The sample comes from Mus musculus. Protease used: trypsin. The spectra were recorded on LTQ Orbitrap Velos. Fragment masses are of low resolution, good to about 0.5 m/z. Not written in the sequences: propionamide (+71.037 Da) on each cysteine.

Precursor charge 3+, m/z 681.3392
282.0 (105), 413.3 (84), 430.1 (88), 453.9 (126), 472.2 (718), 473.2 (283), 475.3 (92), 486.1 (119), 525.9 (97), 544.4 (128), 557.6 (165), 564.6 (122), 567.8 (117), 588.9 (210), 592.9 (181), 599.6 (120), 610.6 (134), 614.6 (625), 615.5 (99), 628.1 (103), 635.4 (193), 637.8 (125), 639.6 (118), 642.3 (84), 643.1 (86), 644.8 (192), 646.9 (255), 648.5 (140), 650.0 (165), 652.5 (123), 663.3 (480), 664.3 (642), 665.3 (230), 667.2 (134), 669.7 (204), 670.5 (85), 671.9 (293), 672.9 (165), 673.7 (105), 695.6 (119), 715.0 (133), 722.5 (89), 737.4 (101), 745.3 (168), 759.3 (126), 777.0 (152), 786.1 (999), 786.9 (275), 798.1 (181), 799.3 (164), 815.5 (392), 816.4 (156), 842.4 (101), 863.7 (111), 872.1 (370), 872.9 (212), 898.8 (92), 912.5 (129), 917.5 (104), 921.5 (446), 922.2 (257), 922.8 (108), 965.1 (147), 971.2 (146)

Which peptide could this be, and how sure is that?
LSVLNSEGEPSRWDPPMK
ID confidence: confident, 99%
Close rivals: none

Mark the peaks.
413.3 is b4 | 472.2 is y4 | 473.2 is y4 isotope | 557.6 is y9²⁺ or b11²⁺ | 614.6 is y16³⁺ or b6 | 635.4 is b12²⁺ | 715.0 is y12²⁺ | 786.1 is b14²⁺ | 815.5 is y14²⁺ | 872.1 is y15²⁺ | 921.5 is y16²⁺ | 965.1 is y17²⁺

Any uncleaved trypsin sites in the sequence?
The missed-cleavage count is 1, with no cut after R12.

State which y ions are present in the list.
y4, y12, y14, y15, y16 and y17.

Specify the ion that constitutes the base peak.
m/z 786.1: b14²⁺, the first 14 residues (LSVLNSEGEPSRWD), charge 2+.